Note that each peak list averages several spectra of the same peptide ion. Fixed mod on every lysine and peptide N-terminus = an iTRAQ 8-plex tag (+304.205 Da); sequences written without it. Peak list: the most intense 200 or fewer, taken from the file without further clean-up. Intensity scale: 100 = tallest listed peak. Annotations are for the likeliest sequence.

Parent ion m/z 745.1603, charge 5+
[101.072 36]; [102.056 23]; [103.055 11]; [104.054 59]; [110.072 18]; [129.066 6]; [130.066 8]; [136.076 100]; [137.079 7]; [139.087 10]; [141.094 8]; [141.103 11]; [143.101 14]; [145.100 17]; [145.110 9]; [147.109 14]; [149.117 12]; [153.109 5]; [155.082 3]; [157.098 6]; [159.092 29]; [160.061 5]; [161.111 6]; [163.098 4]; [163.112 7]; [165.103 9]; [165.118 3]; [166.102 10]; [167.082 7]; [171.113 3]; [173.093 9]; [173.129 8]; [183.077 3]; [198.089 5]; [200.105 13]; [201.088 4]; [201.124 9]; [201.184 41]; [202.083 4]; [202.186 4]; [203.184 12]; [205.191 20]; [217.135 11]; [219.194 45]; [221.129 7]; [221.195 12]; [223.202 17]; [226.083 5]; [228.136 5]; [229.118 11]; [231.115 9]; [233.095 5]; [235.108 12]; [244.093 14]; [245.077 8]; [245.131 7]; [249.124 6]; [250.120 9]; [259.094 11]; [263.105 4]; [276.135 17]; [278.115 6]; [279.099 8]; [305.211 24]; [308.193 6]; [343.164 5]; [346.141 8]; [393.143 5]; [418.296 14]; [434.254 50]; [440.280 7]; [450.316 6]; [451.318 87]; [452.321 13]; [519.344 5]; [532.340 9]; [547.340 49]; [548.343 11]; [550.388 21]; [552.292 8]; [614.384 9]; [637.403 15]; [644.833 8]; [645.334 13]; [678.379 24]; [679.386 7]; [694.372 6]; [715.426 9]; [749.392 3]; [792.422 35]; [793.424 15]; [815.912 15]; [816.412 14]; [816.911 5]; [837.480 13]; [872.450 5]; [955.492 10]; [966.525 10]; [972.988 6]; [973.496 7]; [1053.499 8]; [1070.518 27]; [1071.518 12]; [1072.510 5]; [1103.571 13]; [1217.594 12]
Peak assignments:
| m/z | ion |
|---|---|
| 451.318 | y1 |
| 637.403 | y2 |
| 837.480 | y4 |
| 966.525 | y5 |
| 1103.571 | y6 |
| 552.292 | y6++ |
| 644.833 | y8++ |
| 694.372 | y9++ |
| 815.912 | y11++ |
| 872.450 | y12++ |
| 972.988 | y14++ |
| 434.254 | b1 |
| 547.340 | b2 |
| 678.379 | b3 |
| 792.422 | b4 |
| 955.492 | b5 |
| 1070.518 | b6 |
| 1217.594 | b7 |
| 1053.499 | b6-NH3 |
| 519.344 | a2 |
| 145.100 | TA-CO internal |
| 155.082 | TA-H2O internal |
| 171.113 | VA internal |
| 173.093 | TA internal |
| 173.129 | SL-CO internal |
| 183.077 | EA-H2O internal |
| 200.105 | AQ internal |
| 201.088 | EA internal |
| 201.124 | SL internal |
| 202.083 | NS internal |
| 217.135 | LM-CO internal |
| 221.129 | FT-CO internal |
| 226.083 | EN-H2O internal |
| 228.136 | QV internal |
| 229.118 | LD internal |
| 231.115 | FT-H2O internal |
| 235.108 | DF-CO internal |
| 244.093 | EN internal |
| 245.131 | LM internal |
| 249.124 | FT internal |
| 250.120 | NY-CO internal |
| 263.105 | DF internal |
| 278.115 | NY internal |
| 279.099 | YD internal |
| 343.164 | DQV internal |
| 393.143 | NYD internal |
| 101.072 | Imm-Q |
| 102.056 | Imm-E |
| 104.054 | Imm-M |
| 110.072 | Imm-H |
| 136.076 | Imm-Y |
| 159.092 | Imm-W |
| 305.211 | cleaved tag |
| 137.079 | Imm-Y isotope |
| 452.321 | y1 isotope |
| 548.343 | b2 isotope |
| 679.386 | b3 isotope |
| 793.424 | b4 isotope |
| 816.412 | y11++ isotope |
| 816.911 | y11++ 2nd isotope |
| 973.496 | y14++ isotope |
| 1071.518 | b6 isotope |
| 1072.510 | b6 2nd isotope |
Best candidate: ELMNYDFTAQMENSLDQVANHEAEWK [high]
Modifications: only the fixed ones; Chemical formula: C148[13C]14H245N41[15N]2O53S2; Matched intensity: 68%; Protein match: DNA topoisomerase 1 (topA, P06612); Organism: Escherichia coli; Residues whose order the peaks leave open: T8-E12, N13-S14, D16-Q17, A19-N20, A23-E24

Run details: The biological source of the sample is Escherichia coli. Fragment ions were generated by HCD.